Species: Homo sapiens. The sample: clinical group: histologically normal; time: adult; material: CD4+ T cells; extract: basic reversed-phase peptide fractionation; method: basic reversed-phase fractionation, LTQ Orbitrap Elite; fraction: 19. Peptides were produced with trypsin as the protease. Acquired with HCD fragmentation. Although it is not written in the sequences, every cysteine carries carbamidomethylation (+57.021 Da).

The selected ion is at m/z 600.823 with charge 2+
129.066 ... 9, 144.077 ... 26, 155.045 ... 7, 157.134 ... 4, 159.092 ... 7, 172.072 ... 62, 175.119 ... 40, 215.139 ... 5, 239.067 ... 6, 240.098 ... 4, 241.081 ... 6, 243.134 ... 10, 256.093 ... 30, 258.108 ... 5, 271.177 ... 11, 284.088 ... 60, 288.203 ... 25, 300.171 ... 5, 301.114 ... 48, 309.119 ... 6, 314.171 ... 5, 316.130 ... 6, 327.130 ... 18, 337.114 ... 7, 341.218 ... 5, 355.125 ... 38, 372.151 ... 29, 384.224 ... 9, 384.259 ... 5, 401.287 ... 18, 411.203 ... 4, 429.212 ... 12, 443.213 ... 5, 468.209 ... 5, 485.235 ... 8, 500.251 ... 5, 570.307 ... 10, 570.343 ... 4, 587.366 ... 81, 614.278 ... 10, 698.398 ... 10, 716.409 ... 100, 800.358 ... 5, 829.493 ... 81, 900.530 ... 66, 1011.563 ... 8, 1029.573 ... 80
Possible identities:
1. (+43.01)-QEALEWLIR | high
Modified residues: carbamylation on the N-terminus; Formula: C54H85N15O16; Theoretical neutral mass: 1199.6299 Da; Intensity explained: 88%; Bond coverage: 8 of 8; Protein: Xaa-Pro aminopeptidase 1 (XPNPEP1, Q9NQW7); Residues: 606-614; Measured neutral mass: 1199.631 Da
Labelled peaks: {"y5": 716.41, "y6": 829.49, "y4": 587.37, "y8": 1029.57, "y7": 900.53, "b1": 172.07, "b2-NH3": 284.09, "b2": 301.11, "y1": 175.12, "b3-NH3": 355.13, "b3": 372.15, "a1": 144.08, "y2": 288.20, "y3": 401.29, "internal LEW": 429.21, "y2-NH3": 271.18, "b5": 614.28, "y5-H2O": 698.40, "internal LE": 243.13, "b4": 485.24, "y8-H2O": 1011.56, "W immonium": 159.09, "internal EW": 316.13, "y3-NH3": 384.26, "internal LE-CO": 215.14, "internal EAL": 314.17, "b4-NH3": 468.21, "b6": 800.36, "internal WL": 300.17, "internal ALEW": 500.25, "internal EALE": 443.21, "y4-NH3": 570.34, "internal LEW-H2O": 411.20}